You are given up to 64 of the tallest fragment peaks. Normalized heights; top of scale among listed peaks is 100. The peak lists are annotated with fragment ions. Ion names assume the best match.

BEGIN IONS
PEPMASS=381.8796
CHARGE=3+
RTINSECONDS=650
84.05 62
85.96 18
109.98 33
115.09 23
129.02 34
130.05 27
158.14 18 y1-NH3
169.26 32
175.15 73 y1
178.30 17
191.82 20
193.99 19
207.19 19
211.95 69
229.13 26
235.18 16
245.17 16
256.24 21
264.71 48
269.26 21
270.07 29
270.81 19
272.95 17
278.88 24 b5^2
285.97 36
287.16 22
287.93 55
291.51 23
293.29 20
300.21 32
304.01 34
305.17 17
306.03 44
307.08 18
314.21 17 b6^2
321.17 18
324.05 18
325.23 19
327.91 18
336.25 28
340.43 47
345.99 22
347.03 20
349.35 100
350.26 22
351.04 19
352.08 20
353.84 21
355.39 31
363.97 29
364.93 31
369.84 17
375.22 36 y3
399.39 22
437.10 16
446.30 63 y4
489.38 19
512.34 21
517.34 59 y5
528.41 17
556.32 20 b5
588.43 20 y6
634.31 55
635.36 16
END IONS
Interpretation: RKAEAAAAAER [99%]
Explained intensity: 18%
Precursor neutral mass: 1142.617 Da

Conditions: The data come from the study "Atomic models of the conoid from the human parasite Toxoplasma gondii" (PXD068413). The sample originates from Toxoplasma gondii. Isolated conoid preparation run on 12% Bis-Tris SDS-PAGE, lanes cut into three sections and pooled, in-gel trypsin digestion; 2 h gradient on C18 CSH nanocolumn, Orbitrap Eclipse OT-IT-HCD. Proteins were digested with trypsin. Spectra from Orbitrap Eclipse. Expect fragment mass errors of up to 0.5 m/z.